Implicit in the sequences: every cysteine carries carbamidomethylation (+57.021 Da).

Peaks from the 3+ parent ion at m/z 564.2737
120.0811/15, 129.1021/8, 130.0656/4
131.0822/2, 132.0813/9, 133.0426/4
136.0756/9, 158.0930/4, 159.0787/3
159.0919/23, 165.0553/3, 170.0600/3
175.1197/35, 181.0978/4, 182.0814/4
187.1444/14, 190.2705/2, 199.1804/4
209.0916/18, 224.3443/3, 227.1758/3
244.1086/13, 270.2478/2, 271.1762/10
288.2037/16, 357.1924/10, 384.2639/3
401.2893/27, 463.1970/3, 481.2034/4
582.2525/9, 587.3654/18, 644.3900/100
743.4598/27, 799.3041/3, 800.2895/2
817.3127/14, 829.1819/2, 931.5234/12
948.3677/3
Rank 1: EPGTNTCGMVGWLIR
Est. probability: 99%
PTMs: only the fixed ones; Elemental formula: C72H115N21O22S2; Error: +1.5 ppm; Explained intensity: 81%; Cleavages seen: 8 of 14; From protein: Biotin carboxylase (SMACR_09567, A0A8S8ZG96); Location: 1584-1598; Protein's organism: Sordaria macrospora; Observed mass: 1689.799 Da
Assigned peaks:
120.0811/15 = none, 129.1021/8 = none, 130.0656/4 = none
131.0822/2 = internal-GT-CO, 132.0813/9 = none, 133.0426/4 = imm. C(cam)
136.0756/9 = none, 158.0930/4 = y1-NH3, 159.0787/3 = internal-GT
159.0919/23 = imm. W, 165.0553/3 = none, 170.0600/3 = none
175.1197/35 = y1, 181.0978/4 = none, 182.0814/4 = none
187.1444/14 = none, 190.2705/2 = none, 199.1804/4 = internal-LI-CO
209.0916/18 = b2-H2O, 224.3443/3 = none, 227.1758/3 = internal-LI
244.1086/13 = internal-GW, 270.2478/2 = none, 271.1762/10 = y2-NH3
288.2037/16 = y2, 357.1924/10 = internal-GWL, 384.2639/3 = y3-NH3
401.2893/27 = y3, 463.1970/3 = none, 481.2034/4 = b5-H2O
582.2525/9 = b6-H2O, 587.3654/18 = y4, 644.3900/100 = y5
743.4598/27 = y6, 799.3041/3 = b8-H2O, 800.2895/2 = b8-NH3
817.3127/14 = b8, 829.1819/2 = none, 931.5234/12 = y8
948.3677/3 = b9

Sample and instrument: The analysed material came from Sordaria macrospora. Digestion was done with trypsin. The spectra were recorded on Q Exactive HF. Processing: isotope clusters collapsed and converted to charge 1; other peaks left as measured.